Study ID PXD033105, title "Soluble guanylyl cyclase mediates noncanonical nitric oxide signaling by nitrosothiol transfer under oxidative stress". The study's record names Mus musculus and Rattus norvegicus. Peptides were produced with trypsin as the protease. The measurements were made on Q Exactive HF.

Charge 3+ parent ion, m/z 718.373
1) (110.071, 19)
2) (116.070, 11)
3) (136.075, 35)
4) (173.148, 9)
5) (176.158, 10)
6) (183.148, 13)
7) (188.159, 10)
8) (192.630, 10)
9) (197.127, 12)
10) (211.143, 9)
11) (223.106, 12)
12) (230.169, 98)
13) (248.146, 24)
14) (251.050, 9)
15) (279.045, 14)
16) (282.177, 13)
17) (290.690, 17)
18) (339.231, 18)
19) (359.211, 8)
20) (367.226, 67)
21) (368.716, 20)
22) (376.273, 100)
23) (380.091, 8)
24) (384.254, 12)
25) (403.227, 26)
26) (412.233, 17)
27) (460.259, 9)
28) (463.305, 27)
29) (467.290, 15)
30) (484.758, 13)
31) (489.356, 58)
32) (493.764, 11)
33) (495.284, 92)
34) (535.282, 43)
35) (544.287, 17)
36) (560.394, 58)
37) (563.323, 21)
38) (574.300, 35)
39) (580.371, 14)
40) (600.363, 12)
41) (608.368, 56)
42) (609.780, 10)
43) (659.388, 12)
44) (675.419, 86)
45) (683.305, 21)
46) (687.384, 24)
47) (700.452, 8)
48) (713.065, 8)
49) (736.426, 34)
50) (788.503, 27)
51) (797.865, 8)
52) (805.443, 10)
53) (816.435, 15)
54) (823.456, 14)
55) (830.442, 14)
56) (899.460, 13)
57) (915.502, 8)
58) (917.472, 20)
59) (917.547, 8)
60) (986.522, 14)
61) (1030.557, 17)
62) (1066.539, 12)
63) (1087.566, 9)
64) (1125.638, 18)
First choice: (tmt)-HQIQSYTC(mmts)EIDALK(tmt)
Est. probability: 99%
Theoretical neutral mass: 2152.1062 Da
Explained intensity: 72%
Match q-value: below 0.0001
Order taken from the database: none
Peak labels:
110.071,immonium H
136.075,immonium Y
230.169,tag ion
248.146,b2^2
251.050,internal-TC(mmts)
279.045,internal-C(mmts)E
339.231,a1
367.226,b1
368.716,b4^2
376.273,y1
380.091,internal-TC(mmts)E
403.227,b5-18^2
412.233,b5^2
467.290,a2
484.758,b6-18^2
489.356,y2
493.764,b6^2
495.284,b2
535.282,b7-18^2
544.287,b7^2
560.394,y3
580.371,a3
608.368,b3
609.780,b8-18^2
675.419,y4
683.305,b9^2
736.426,b4
788.503,y5
805.443,b5-18
823.456,b5
917.547,y6
986.522,b6
1066.539,y7
1087.566,b7